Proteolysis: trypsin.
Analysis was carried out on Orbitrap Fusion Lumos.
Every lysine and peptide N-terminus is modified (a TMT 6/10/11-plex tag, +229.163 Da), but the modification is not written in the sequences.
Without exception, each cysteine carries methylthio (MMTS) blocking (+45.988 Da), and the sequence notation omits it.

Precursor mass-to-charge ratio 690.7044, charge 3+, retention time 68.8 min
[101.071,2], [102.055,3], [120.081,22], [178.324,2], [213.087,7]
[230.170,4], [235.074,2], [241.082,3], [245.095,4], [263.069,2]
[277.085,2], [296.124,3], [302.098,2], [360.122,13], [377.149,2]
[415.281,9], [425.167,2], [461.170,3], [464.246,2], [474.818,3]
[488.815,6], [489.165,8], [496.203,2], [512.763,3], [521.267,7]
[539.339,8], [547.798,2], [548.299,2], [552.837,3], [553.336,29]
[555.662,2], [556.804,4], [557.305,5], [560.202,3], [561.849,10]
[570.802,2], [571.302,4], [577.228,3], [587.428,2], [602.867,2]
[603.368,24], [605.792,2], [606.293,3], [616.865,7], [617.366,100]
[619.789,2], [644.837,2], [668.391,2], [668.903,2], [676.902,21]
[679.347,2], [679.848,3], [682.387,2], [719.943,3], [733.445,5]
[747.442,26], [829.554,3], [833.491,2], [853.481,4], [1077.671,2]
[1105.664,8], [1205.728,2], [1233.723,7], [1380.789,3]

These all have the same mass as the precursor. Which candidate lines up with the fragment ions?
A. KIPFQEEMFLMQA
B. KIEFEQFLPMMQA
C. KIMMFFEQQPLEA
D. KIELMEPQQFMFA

B, which is KIEFEQFLPMMQA. Looking at matched b and y ions, we get 1 for A, 10 for B, 1 for C and 3 for D.

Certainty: fairly high
Explained peaks:
| m/z | ion |
|---|---|
| 587.428 | b1 |
| 829.554 | b3 |
| 415.281 | b3^2+ |
| 488.815 | b4^2+ |
| 1105.664 | b5 |
| 553.336 | b5^2+ |
| 1233.723 | b6 |
| 617.366 | b6^2+ |
| 1380.789 | b7 |
| 747.442 | b8^2+ |
| 682.387 | b7-17^2+ |
| 1077.671 | a5 |
| 1205.728 | a6 |
| 101.071 | imm Q |
| 102.055 | imm E |
| 120.081 | imm F |
| 230.170 | intact tag |